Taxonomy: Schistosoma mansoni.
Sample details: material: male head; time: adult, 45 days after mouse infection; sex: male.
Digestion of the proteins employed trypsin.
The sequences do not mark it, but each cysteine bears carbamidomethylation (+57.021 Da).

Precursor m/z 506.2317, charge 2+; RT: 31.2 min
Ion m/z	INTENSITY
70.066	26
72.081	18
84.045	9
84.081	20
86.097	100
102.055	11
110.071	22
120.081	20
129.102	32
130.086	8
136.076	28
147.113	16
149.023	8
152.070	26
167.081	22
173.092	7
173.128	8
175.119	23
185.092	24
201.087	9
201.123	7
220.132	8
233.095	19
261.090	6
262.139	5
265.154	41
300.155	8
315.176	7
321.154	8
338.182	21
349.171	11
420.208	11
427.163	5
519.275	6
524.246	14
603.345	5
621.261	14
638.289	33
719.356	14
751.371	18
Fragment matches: y(1) (175.119), y(2) (338.182), y(4) (524.246), y(5) (638.289), y(6) (751.371), b(2) (261.090), y(2)-NH3 (321.154), y(5)-NH3 (621.261), a(1) (102.055), a(2) (233.095), imm E-H2O (84.045), imm L/I (86.097), imm Y (136.076)
Rank 1: EMINGEYR
ID confidence: confident
Alternative assignments: none found
Modified residues: none; Molecular formula: C42H66N12O15S; Calculated monoisotopic mass: 1010.4491 Da; Matched intensity: 44%; Cleavages seen: 5 of 7; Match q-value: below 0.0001; Neutral mass: 1010.449 Da